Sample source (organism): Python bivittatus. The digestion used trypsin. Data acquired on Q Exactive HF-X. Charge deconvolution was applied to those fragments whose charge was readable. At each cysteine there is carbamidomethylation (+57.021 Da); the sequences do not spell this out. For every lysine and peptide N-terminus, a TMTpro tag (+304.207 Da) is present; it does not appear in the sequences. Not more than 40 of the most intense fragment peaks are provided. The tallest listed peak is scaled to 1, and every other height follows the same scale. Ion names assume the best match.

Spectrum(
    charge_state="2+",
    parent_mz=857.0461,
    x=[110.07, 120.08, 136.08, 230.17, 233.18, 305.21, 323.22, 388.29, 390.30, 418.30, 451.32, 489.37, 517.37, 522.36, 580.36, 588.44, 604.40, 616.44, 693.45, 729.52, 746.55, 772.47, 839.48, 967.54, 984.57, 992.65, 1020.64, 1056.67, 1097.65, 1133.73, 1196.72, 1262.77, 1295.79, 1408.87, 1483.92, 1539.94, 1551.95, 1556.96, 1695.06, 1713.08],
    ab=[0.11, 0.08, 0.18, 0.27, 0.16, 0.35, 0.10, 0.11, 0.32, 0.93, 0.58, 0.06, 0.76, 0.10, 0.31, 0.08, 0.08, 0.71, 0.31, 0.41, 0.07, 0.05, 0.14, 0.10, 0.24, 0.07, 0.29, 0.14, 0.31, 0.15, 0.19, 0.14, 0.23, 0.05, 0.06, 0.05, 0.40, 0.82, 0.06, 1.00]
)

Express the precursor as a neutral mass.
Using (m/z − 1.00728) × 2, the mass is 1712.078 Da.

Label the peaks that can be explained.
| m/z | ion |
|---|---|
| 451.32 | y_1 |
| 580.36 | y_2 |
| 693.45 | y_3 |
| 984.57 | y_5 |
| 1097.65 | y_6 |
| 1196.72 | y_7 |
| 1295.79 | y_8 |
| 418.30 | b_1 |
| 517.37 | b_2 |
| 616.44 | b_3 |
| 729.52 | b_4 |
| 1020.64 | b_6 |
| 1133.73 | b_7 |
| 1262.77 | b_8 |
| 839.48 | y_4-NH3 |
| 967.54 | y_5-NH3 |
| 390.30 | a_1 |
| 489.37 | a_2 |
| 588.44 | a_3 |
| 992.65 | a_6 |
| 1713.08 | p |
| 136.08 | immonium Y |
| 305.21 | cleaved tag |

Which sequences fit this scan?
IVVLQYLEK - 99%

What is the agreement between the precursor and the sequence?
The computed m/z is 857.0439; the error is therefore +2.5 ppm.

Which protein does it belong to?
Alpha-2-macroglobulin-like protein 1 (LOC103063139, A0A9F5J6T7), residues 983 to 991.

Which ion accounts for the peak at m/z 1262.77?
m/z 1262.77 is identified as b_8, representing the first 8 residues (IVVLQYLE), charge 1+.